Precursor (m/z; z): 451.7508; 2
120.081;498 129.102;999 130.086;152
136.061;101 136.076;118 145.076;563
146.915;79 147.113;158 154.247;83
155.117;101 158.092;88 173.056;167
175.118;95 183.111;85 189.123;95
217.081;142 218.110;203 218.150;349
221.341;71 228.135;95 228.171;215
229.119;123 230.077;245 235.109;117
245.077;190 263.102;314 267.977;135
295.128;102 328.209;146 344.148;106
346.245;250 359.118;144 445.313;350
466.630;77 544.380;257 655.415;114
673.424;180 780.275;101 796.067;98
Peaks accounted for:
y_1 147.113
y_2 218.150
y_3 346.245
y_4 445.313
y_5 544.380
y_6 673.424
b_3 230.077
b_4 359.118
y_1-H2O 129.102
y_1-NH3 130.086
y_6-H2O 655.415
y_6-H2O^2 328.209
DEV internal 344.148
Assignment: GGDEVVKAK (0.99)
Mods: none | Chemical formula: C38H67N11O14 | Theoretical neutral mass: 901.4869 Da | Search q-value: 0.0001 | Cleavage: one end was not made by the enzyme

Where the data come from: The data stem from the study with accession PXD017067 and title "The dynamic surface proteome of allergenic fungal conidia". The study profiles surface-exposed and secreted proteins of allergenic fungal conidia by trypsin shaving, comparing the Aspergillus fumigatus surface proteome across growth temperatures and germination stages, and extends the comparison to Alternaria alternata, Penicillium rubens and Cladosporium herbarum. Recorded for this sample: strain: CEA10; material: resting conidia. Enzyme used for proteolysis: trypsin. Recorded on Q Exactive.